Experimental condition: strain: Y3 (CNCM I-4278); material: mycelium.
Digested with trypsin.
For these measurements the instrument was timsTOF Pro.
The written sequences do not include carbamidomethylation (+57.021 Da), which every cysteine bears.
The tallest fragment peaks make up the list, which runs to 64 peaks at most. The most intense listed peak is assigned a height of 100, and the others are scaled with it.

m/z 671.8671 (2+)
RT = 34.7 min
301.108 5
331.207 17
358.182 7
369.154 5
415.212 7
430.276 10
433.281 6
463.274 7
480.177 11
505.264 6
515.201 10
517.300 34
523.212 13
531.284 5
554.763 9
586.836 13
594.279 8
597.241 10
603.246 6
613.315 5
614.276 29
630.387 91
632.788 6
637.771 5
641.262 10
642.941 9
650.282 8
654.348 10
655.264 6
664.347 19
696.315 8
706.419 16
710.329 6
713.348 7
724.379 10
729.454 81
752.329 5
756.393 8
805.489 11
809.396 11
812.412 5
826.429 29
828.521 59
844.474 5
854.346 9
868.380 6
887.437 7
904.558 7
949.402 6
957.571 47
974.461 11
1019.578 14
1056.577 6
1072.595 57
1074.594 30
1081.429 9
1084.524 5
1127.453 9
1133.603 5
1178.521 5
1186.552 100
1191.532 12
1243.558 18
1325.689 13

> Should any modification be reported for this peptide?
The answer is no.

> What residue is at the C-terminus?
Arginine (R)

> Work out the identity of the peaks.
331.21 (y(3) +VGR), 430.28 (y(4) +V), 517.30 (y(5) +S), 630.39 (y(6) +L), 729.45 (y(7) +V), 828.52 (y(8) +V), 957.57 (y(9) +E), 1072.60 (y(10) +D), 515.20 (b(5)), 614.28 (b(6) +V), 713.35 (b(7) +V), 826.43 (b(8) +L), 597.24 (b(6)-NH3), 696.32 (b(7)-NH3), 809.40 (b(8)-NH3)

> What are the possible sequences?
1. GNVDEVVLSVVGR | very high

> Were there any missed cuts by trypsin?
There are none.

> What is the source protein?
Choline transport protein (PDIGIT_LOCUS1495, A0A9W4XKJ1), residues 525 to 537.

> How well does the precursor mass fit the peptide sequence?
Since the calculated m/z is 671.8699, the error works out to -4.2 ppm.

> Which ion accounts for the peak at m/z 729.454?
The peak at m/z 729.454 belongs to y(7), i.e. the last 7 residues (VLSVVGR), charge 1+.